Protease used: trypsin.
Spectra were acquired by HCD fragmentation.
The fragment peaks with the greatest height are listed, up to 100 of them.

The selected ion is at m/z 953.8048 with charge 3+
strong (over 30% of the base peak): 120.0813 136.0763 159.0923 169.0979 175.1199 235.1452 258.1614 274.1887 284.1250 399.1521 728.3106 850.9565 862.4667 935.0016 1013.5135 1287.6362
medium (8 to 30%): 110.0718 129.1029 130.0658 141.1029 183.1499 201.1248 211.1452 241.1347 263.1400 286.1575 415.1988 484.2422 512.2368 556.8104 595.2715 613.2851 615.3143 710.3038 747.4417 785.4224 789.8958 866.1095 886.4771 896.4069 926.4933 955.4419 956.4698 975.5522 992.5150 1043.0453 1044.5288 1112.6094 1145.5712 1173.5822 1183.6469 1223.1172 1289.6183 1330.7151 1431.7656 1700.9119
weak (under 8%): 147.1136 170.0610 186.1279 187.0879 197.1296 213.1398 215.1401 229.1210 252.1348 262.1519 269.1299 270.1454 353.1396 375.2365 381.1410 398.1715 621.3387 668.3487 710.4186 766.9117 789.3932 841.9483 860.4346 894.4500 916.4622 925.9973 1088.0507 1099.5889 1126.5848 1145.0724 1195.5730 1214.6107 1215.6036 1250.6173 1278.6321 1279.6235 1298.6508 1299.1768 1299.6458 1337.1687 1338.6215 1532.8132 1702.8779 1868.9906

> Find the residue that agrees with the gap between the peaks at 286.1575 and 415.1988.
A difference of 129.0413 is observed; it matches glutamate (E), residue mass 129.0426.

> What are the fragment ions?
175.12	y1
274.19	y2
615.31	y5
785.42	y7
916.46	y8
1013.51	y9
1044.53	y18++
1088.05	y19++
1145.07	y20++
1173.58	y21++
1223.12	y22++
1287.64	y23++
1337.17	y24++
286.16	b2
415.20	b3
1214.61	y22-NH3++
1278.63	y23-H2O++
258.16	a2
120.08	imm(F)
159.09	imm(W)
1145.57	y20++ isotope

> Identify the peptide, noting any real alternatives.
{"WVEVGNSGMFRPEMLLPMGLPEDVR": "very high"}

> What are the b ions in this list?
b2 and b3.

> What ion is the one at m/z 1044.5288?
The peak at m/z 1044.5288 is y18++: the last 18 residues (GMFRPEMLLPMGLPEDVR), charge 2+.

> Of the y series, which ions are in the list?
y1, y2, y5, y7, y8, y9, y18, y19, y20, y21, y22, y23 and y24.

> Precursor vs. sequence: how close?
Theory gives m/z 953.8045; the error is then +0.3 ppm.